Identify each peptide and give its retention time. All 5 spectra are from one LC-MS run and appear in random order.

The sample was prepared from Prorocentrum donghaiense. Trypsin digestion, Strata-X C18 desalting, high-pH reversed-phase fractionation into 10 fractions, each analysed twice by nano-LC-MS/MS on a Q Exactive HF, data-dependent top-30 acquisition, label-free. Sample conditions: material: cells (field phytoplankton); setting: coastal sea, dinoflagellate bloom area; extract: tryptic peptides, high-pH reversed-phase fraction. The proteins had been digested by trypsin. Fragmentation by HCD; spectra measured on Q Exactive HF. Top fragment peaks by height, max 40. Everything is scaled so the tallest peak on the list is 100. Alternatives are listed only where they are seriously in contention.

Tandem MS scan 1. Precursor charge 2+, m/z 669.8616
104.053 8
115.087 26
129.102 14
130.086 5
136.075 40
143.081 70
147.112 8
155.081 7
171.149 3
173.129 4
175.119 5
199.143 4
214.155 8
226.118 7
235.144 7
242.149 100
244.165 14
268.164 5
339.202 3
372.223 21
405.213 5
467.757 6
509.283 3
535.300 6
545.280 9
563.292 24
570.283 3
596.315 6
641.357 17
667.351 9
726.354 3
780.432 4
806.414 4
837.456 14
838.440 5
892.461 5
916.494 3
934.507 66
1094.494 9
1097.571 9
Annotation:
mz,ion
147.112,y1 +K
372.223,y3 +PQ
509.283,y4 +H
596.315,y5 +S
667.351,y6 +A
780.432,y7 +L
837.456,y8 +G
934.507,y9 +P
467.757,y9++
1097.571,y10 +Y
143.081,b1 +[+43.0058]-V
242.149,b2 +V
405.213,b3 +Y
129.102,y1-H2O
130.086,y1-NH3
916.494,y9-H2O
115.087,a1
214.155,a2
155.081,PG internal
226.118,PQ internal
268.164,PGL internal
339.202,PGLA internal
563.292,PGLASH internal
136.075,immonium Y
Candidates: {"[+43.0058]-VVYPGLASHPQK": "85%"}
Retention time: 30.9 min

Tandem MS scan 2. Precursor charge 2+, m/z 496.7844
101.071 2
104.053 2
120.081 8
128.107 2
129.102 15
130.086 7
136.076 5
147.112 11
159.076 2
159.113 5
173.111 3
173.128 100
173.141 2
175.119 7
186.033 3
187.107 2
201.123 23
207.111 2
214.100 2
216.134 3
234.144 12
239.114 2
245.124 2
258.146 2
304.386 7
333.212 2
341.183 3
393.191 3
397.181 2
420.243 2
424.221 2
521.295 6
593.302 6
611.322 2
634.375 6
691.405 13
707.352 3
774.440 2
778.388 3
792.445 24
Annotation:
mz,ion
147.112,y1 +K
234.144,y2 +S
333.212,y3 +V
420.243,y4 +S
521.295,y5 +T
634.375,y6 +L
691.405,y7 +G
792.445,y8 +T
201.123,b2 +SL
129.102,y1-H2O
130.086,y1-NH3
216.134,y2-H2O
774.440,y8-H2O
341.183,b4-H2O
173.128,a2
159.076,TG internal
159.113,SV-CO internal
187.107,SV internal
Candidates: {"SLTGLTSVSK": "99%"}
Retention time: 25.0 min

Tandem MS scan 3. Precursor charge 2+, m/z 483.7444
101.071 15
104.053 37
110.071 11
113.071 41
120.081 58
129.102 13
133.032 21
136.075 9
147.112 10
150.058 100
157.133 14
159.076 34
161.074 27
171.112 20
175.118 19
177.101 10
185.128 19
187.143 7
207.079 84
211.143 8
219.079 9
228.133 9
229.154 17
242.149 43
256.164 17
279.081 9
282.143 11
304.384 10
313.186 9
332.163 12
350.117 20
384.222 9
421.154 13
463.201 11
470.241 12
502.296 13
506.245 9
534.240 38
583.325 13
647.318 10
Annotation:
mz,ion
150.058,y1 +M
207.079,y2 +G
185.128,b2 +LA
332.163,b3 +M[+15.9949]
463.201,b4 +M
534.240,b5 +A
647.318,b6 +I
470.241,b5-CH4SO
583.325,b6-CH4SO
157.133,a2
506.245,a5
350.117,AM[+15.9949]M internal
421.154,AM[+15.9949]MA internal
104.053,immonium M
Candidates: {"LAM[+15.9949]MAIIGM": "90%", "LAMM[+15.9949]AIIGM": "5%"}
Retention time: 47.9 min

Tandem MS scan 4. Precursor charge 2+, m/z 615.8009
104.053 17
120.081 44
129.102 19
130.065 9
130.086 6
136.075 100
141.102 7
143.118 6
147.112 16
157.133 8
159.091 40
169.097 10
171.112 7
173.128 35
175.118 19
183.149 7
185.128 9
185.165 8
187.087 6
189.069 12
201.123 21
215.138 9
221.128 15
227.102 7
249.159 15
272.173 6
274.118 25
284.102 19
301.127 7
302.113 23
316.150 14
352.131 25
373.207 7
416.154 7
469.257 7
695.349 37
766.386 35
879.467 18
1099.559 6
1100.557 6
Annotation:
mz,ion
175.118,y1 +R
469.257,y3 +FF
695.349,y5 +PE
766.386,y6 +A
879.467,y7 +I
1099.559,y9 +GY
189.069,b2 +MG
352.131,b3 +Y
141.102,AP-CO internal
157.133,IA-CO internal
169.097,AP internal
185.128,IA internal
227.102,PE internal
104.053,immonium M
120.081,immonium F
136.075,immonium Y
1100.557,y9 isotope
Candidates: {"MGYIAPEFFR": "99%"}
Retention time: 44.2 min

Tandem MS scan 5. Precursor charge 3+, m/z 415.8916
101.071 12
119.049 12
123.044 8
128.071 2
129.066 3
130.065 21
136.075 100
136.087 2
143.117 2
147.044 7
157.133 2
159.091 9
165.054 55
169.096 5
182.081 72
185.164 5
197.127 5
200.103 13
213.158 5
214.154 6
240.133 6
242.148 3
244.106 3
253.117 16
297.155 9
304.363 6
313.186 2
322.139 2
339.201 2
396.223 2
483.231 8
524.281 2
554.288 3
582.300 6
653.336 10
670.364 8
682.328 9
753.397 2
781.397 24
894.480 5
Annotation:
mz,ion
182.081,y1 +Y
253.117,y2 +A
197.127,b2 +VP
339.201,b4 +AA
396.223,b5 +G
582.300,b6 +W
653.336,b7 +A
781.397,b8 +Q
894.480,b9 +I
753.397,a8
129.066,AG internal
169.096,PA internal
185.164,IV-CO internal
200.103,AQ internal
213.158,IV internal
214.154,QI-CO internal
240.133,PAA internal
242.148,QI internal
244.106,GW internal
297.155,PAAG internal
313.186,AQI internal
483.231,PAAGW internal
101.071,immonium Q
136.075,immonium Y
159.091,immonium W
Candidates: {"VPAAGWAQIVAY": "99%"}
Retention time: 49.7 min